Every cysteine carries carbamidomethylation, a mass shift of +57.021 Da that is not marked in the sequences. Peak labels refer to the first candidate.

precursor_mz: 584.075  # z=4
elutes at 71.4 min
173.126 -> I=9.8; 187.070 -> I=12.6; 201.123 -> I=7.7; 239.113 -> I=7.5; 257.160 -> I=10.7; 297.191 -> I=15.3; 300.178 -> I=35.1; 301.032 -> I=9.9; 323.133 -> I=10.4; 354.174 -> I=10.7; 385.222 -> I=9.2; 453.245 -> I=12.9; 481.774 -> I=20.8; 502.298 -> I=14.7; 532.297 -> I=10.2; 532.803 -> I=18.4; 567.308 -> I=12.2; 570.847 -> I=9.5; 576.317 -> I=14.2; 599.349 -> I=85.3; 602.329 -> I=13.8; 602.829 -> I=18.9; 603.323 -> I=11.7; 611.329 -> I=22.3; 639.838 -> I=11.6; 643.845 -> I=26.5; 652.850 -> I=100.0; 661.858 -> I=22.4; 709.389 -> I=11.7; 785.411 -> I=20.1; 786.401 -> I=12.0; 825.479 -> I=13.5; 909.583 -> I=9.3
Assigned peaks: internal GE = 187.070, internal HT = 239.113, y2-H2O = 257.160, y6^2 = 300.178, b3 = 385.222, internal PGGLQ = 453.245, b8^2 = 481.774, y5 = 502.298, b9^2 = 532.297, y6 = 599.349, b11-H2O^2 = 602.329, b11-H2O^2 iso1 = 602.829, b11^2 = 611.329, b12-H2O^2 = 652.850, b12^2 = 661.858, b13-H2O^2 = 709.389, y8 = 785.411, b7 = 825.479
ID: RIDVILDHTSATLLGEPGGLQK
Conf.: 0.90
Modifications: none
Elemental formula: C102H173N29O33
Explained intensity: 70%
Bond coverage: 9 of 21
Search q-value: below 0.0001
Protein: NAD kinase (ppnK, A0A0K2GC27)
Position in protein: 32-53
Species: Nitrospira moscoviensis
Measured neutral mass: 2332.271 Da
Order not fixed by the main ion series: R1-D3, V4-D7, S10-A11, G15-E16, G18-K22

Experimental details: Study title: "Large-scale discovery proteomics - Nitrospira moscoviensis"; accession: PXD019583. Source organism: Nitrospira moscoviensis. Recorded for this sample: run type: fraction series; strain: M-1; genome: NZ_CP011801.1; material: cells; medium: NOB mineral salts medium with nitrite; setting: membrane bioreactor, steady state; extract: soluble protein fraction, high pH reversed-phase fractionated; fraction: high pH fraction 8. Peptides were generated by digestion with trypsin. Spectra from Q Exactive.